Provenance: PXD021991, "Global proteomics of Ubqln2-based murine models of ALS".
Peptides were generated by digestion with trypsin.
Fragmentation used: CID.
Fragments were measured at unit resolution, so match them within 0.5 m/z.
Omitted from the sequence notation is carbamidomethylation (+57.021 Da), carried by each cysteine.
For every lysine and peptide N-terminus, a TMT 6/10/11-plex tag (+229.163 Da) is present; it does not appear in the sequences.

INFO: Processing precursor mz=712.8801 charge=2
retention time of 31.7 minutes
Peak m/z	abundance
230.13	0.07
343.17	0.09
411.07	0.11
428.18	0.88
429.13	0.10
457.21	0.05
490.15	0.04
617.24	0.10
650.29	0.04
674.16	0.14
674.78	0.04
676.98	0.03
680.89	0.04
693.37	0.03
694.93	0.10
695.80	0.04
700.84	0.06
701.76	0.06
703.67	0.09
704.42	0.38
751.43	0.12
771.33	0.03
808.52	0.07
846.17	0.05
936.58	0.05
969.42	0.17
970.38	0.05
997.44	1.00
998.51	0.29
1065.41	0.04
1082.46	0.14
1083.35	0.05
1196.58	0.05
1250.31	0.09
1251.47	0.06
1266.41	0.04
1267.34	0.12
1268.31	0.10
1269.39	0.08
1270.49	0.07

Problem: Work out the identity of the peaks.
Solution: b1+ (343.17) | y4-NH3+ (411.07) | y4+ (428.18) | b2+ (457.21) | b3+ (617.24) | b4+ (674.16) | prec-H2O++ (703.67) | y7+ (751.43) | b5+ (771.33) | a7+ (969.42) | b7+ (997.44) | b7+ M+1 (998.51) | y10-NH3+ (1065.41) | y10+ (1082.46) | y10+ M+1 (1083.35)

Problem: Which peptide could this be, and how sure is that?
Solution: LNCGPPEPGVR (confidence 99%)

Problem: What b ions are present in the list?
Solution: b1, b2, b3, b4, b5 and b7.

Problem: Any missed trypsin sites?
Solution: Zero.

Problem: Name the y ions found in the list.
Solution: y4, y7 and y10.

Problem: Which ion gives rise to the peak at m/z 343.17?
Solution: The signal at m/z 343.17 corresponds to b1+, namely the first residue (L), charge 1+.